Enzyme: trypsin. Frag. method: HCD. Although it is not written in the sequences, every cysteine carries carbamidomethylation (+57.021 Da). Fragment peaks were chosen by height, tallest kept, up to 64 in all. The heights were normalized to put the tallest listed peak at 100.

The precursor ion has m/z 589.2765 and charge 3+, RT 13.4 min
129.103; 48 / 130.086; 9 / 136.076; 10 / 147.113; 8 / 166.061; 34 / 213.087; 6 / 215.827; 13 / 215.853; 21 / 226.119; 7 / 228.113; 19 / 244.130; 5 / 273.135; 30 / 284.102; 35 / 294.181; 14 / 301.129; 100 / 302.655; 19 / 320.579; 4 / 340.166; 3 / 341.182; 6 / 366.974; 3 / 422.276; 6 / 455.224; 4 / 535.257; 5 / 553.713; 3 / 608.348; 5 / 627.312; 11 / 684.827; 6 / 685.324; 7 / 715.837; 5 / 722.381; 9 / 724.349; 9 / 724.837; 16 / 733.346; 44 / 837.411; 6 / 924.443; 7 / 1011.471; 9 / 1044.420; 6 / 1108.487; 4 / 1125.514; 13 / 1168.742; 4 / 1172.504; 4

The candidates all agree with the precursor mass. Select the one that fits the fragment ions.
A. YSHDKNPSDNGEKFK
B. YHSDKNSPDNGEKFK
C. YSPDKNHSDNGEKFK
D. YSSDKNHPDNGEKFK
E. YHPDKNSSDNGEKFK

E, which is YHPDKNSSDNGEKFK. Matched b and y ions: 8 for A, 9 for B, 8 for C, 7 for D and 14 for E.

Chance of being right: 0.99
Assignments: 129.103 [y1-H2O]; 130.086 [y1-NH3]; 136.076 [imm(Y)]; 147.113 [y1]; 213.087 [int PD]; 244.130 [int DK]; 273.135 [a2]; 294.181 [y2]; 301.129 [b2]; 341.182 [int PDK]; 422.276 [y3]; 455.224 [int PDKN]; 608.348 [y5]; 627.312 [y11^2]; 684.827 [y12^2]; 685.324 [y12^2 M+1]; 722.381 [y6]; 724.349 [y13-H2O^2]; 724.837 [y13-NH3^2]; 733.346 [y13^2]; 837.411 [y7]; 924.443 [y8]; 1011.471 [y9]; 1044.420 [b9]; 1108.487 [y10-NH3]; 1125.514 [y10]